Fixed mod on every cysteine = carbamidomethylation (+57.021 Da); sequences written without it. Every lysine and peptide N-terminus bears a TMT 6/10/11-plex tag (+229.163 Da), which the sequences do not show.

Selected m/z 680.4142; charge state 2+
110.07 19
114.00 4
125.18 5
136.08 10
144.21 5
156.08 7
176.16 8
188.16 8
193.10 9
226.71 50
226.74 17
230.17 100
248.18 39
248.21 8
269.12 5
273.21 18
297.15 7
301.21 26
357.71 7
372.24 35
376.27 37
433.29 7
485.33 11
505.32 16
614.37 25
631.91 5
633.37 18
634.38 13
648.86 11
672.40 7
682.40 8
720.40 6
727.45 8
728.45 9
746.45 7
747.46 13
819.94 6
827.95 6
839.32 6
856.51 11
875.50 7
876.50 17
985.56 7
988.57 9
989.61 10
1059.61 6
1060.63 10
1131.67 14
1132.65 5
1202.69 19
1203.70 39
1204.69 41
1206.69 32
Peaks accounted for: y1 (376.27), y2 (505.32), y3 (633.37), y4 (746.45), y5 (875.50), y6 (988.57), y7 (1059.61), b1 (301.21), b2 (372.24), b3 (485.33), b4 (614.37), b5 (727.45), y4-H2O (728.45), a1 (273.21), tag ion (230.17), y3 M+1 (634.38)
Sequence: AAIEIQEK, 99%
Modifications: only the fixed ones
Precursor error: -2.7 ppm
Residues whose order the peaks leave open: none

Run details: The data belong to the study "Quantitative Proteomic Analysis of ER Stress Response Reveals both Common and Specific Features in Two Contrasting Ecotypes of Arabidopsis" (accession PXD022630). Species of origin: Arabidopsis thaliana. Whole 9-day-old seedlings treated 12 h with 5 µg/mL tunicamycin or untreated; urea lysis, TCA precipitation, trypsin digestion, TMT labelling, high-pH reverse-phase fractionation, nanoLC-MS/MS on Q Exactive Plus. Sample details: material: whole seedlings. Protease used: trypsin. Which fragmentation method? HCD.